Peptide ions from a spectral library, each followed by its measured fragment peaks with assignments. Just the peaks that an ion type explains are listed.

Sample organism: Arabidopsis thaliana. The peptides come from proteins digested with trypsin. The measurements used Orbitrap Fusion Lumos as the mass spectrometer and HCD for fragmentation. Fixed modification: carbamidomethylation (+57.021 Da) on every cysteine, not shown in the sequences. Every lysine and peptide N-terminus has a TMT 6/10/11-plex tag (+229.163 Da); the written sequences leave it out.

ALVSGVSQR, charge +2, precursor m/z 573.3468
175.1192|317 [y1]
230.1707|1000 [tag ion]
273.2131|158 [a1]
301.2081|280 [b1]
414.2927|251 [b2]
513.3616|226 [b3]
633.3329|185 [y6]
657.4151|437 [b5]
728.4896|141 [a6]
732.4026|224 [y7]
756.4843|289 [b6]
843.5164|161 [b7]
845.4858|283 [y8]
P(correct): 0.99

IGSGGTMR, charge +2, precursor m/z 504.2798
158.0926|181 [y1-NH3]
175.1192|678 [y1]
230.1706|1000 [tag ion]
289.1339|154 [y2-NH3]
315.2600|187 [a1]
343.2554|189 [b1]
487.3090|180 [b3]
544.3320|136 [b4]
601.3525|290 [b5]
665.3058|435 [y7]
674.4060|277 [a6]
702.4009|562 [b6]
P(correct): 0.99

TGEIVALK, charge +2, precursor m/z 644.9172
230.1706|1000 [tag ion]
331.2188|222 [b1]
376.2769|399 [y1]
489.3610|280 [y2]
517.2837|448 [b3]
560.3990|385 [y3]
612.3558|391 [b4-H2O]
630.3679|410 [b4]
635.9119|124 [prec-H2O 2+]
659.4675|428 [y4]
729.4377|395 [b5]
772.5526|192 [y5]
800.4745|336 [b6]
913.5580|213 [b7]
958.6164|210 [y7]
P(correct): 0.85
Other contenders: TGELVAIK, 0.15

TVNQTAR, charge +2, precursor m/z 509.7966
112.0871|108 [Imm-R-NH3]
158.0927|263 [y1-NH3]
175.1192|1000 [y1]
229.1301|96 [y2-NH3]
230.1706|869 [tag ion]
331.2189|221 [b1]
430.2876|253 [b2]
500.7918|105 [prec-H2O 2+]
501.2864|107 [prec-NH3 2+]
544.3306|335 [b3]
589.3064|109 [y5]
644.3951|126 [a4]
672.3901|296 [b4]
688.3765|194 [y6]
755.4282|102 [b5-H2O]
773.4385|245 [b5]
844.4687|197 [b6]
P(correct): 0.99